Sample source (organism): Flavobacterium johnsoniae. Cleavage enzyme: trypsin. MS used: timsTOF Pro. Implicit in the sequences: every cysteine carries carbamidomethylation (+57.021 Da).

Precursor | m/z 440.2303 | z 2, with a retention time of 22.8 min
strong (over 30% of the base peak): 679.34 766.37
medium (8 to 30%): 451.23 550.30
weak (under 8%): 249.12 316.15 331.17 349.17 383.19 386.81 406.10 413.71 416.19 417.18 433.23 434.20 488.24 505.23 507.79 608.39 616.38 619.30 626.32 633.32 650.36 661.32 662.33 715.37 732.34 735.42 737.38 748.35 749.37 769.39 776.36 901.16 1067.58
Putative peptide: ISEVFER [99%]
Formula: C39H62N10O13; Error: -4.2 ppm; Bonds covered: 4 of 6; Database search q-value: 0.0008; Protein match: Nitroreductase (SAMN05444388_11470, A0A1M5UNL2); Location: 89-95; Taxon: Flavobacterium johnsoniae; Precursor neutral mass: 878.446 Da
Marked peaks:
- 451.23: y3
- 550.30: y4
- 679.34: y5
- 766.37: y6
- 433.23: y3-18
- 434.20: y3-17
- 661.32: y5-18
- 662.33: y5-17
- 331.17: y5-18^2+
- 748.35: y6-18
- 316.15: internal SEV
- 505.23: internal EVFE